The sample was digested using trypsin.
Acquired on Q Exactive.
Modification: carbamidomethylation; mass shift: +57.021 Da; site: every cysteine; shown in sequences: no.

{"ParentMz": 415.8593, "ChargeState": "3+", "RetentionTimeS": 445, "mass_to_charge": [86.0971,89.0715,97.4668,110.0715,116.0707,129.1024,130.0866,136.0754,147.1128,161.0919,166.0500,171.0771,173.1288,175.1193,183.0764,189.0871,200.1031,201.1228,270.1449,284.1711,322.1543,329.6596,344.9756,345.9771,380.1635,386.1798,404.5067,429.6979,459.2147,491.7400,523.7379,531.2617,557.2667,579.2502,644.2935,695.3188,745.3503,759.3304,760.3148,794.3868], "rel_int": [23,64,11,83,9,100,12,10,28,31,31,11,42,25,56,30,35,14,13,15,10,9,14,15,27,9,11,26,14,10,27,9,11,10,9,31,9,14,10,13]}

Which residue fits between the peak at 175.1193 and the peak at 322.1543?
A gap of 147.0350 fits methionine (M) with oxidation, residue mass 147.0354.

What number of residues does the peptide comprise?
Residues: 11.

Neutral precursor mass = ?
1244.556 Da, where the mass equals 3 times (m/z − 1.00728).

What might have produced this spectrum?
AQSTVDNAHM[Oxidation]R, 99%

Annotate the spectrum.
ion	m/z
Imm-H	110.0715
y1	175.1193
b2-NH3	183.0764
b2	200.1031
y2	322.1543
y6++	380.1635
y7++	429.6979
y3	459.2147
y9-CH4SO++	491.7400
y9++	523.7379
y10-NH3++	579.2502
y5	644.2935
y6-CH4SO	695.3188
y7-CH4SO	794.3868

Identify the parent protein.
Inositol monophosphatase (LMG27198_16790, A0A9W6GTB8, Methylocystis echinoides), residues 57 to 67 (other genes whose proteins hold it: 2).

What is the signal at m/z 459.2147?
mz=459.2147; ion=y3; description=the last 3 residues (HMR), charge 1+